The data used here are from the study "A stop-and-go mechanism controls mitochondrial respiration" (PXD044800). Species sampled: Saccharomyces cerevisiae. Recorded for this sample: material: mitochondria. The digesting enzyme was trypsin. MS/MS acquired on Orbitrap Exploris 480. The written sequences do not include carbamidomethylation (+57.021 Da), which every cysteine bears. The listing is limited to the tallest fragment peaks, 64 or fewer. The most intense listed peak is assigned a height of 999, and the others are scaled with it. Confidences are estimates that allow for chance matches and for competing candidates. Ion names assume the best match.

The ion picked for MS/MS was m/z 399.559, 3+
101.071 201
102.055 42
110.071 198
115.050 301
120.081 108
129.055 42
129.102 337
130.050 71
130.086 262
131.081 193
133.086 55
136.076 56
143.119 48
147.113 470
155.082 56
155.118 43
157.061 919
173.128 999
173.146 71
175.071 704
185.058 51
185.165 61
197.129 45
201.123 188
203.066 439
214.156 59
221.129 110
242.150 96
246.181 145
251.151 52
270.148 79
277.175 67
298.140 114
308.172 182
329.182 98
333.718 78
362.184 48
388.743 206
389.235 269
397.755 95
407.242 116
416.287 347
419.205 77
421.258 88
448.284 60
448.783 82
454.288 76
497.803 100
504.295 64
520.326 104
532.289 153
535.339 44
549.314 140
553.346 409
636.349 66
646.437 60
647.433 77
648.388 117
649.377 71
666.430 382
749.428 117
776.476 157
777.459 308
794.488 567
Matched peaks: Imm-Q (101.071) | Imm-H (110.071) | y(1)-H2O (129.102) | y(1)-NH3 (130.086) | y(1) (147.113) | internal-SI-CO (173.128) | a(2) (175.071) | b(2)-H2O (185.058) | internal-SI (201.123) | b(2) (203.066) | internal-IQ-CO (214.156) | internal-IQ (242.150) | y(2) (246.181) | internal-LH (251.151) | y(5)++ (277.175) | internal-LHG (308.172) | internal-SIQ (329.182) | y(6)++ (333.718) | y(7)-NH3++ (389.235) | internal-HGLV (407.242) | y(4) (416.287) | internal-LHGL (421.258) | y(8)++ (454.288) | y(9)++ (497.803) | y(5) (553.346) | y(6) (666.430) | y(7)-NH3 (777.459) | y(7) (794.488)
Match: SDSIQLHGLVK (firm, 99%)
PTMs: none
Formula: C52H89N15O17
Monoisotopic mass: 1195.6561 Da
Explained intensity: 64%
Backbone bonds with an ion: 8 of 10
Protein: Pentamidine resistance factor, mitochondrial (PNT1, P38969)
Taxon: Saccharomyces cerevisiae